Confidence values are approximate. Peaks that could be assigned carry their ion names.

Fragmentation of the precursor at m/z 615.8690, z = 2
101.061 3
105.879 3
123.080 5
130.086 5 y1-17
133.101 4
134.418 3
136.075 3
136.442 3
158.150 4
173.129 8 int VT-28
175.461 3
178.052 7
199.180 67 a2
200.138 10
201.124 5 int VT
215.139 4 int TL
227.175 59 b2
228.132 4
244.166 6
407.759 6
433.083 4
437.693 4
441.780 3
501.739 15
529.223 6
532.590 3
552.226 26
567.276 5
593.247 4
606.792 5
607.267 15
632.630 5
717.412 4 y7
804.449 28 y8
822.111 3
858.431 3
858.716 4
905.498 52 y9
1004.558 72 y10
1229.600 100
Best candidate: LIVTSATLDAVK 0.90
PTMs: none
Formula: C55H99N13O18
Calculated monoisotopic mass: 1229.7231 Da
Explained intensity: 53%
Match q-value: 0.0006
Source protein: ATP-dependent RNA helicase DHX8 (DHX8, Q14562)
Protein positions: 713-724
Organism: Homo sapiens
Observed mass: 1229.723 Da
Residues whose order the peaks leave open: A6-K12

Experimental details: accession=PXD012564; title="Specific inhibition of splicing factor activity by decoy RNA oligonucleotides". The sample material stems from Homo sapiens. Recorded for this sample: strain: HEK293; material: nuclear extract; extract: biotinylated RNA oligonucleotide pull-down. The sample was digested using trypsin. Instrument of acquisition: Q Exactive. The software merged each recognised isotope cluster into one peak at charge 1.